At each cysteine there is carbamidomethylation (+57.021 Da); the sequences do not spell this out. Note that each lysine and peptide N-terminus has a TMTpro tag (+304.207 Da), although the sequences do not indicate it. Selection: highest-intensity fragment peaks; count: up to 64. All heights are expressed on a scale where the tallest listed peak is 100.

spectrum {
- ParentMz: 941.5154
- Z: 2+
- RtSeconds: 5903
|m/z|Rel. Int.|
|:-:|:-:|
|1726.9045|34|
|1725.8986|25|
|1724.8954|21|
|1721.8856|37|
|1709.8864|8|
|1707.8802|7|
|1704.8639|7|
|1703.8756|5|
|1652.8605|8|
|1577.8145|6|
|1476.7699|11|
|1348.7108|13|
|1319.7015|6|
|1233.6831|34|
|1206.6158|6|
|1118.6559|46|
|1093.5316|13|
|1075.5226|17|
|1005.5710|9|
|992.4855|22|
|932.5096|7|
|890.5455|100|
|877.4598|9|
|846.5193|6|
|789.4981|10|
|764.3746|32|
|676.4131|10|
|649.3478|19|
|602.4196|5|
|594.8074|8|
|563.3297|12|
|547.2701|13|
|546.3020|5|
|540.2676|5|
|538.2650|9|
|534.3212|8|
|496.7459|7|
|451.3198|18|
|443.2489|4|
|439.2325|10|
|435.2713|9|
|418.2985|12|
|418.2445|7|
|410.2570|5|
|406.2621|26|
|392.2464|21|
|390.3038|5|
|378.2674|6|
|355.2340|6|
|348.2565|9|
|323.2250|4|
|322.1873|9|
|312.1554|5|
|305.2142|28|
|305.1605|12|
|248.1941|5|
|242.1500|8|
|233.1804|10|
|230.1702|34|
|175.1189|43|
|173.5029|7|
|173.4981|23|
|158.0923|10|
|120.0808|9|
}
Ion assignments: 890.5455 y7, 1118.6559 y9, 175.1189 y1, 1233.6831 y10, 764.3746 b4, 305.2142 cleaved tag, 406.2621 b1, 992.4855 b6, 649.3478 b3, 1075.5226 b7-H2O, 1093.5316 b7, 1348.7108 y11, 305.1605 y2-NH3, 563.3297 y4, 1476.7699 y12, 158.0923 y1-NH3, 789.4981 y6, 676.4131 y5, 120.0808 F immonium, 435.2713 y3, 322.1873 y2, 1005.5710 y8, 877.4598 b5, 534.3212 b2, 242.1500 internal LQ, 418.2445 y3-NH3, 932.5096 parent-H2O++, 355.2340 internal ILQ, 1319.7015 b9, 378.2674 a1, 1206.6158 b8, 546.3020 y4-NH3, 443.2489 internal IDTI
Best hit: TQDDIDTILQLFR
How sure: 0.99
Monoisotopic mass: 1881.0168 Da
Share of listed intensity explained: 60%
Organism: Rattus norvegicus
Precursor neutral mass: 1881.016 Da

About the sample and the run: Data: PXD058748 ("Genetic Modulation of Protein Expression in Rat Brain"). The sample material stems from Rattus norvegicus. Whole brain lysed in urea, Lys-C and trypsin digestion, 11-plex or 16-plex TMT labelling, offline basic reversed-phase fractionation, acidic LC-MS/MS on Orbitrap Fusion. Experimental condition: material: whole brain. Digestion enzyme: trypsin. Mass spectrometer Orbitrap Fusion, fragmentation HCD.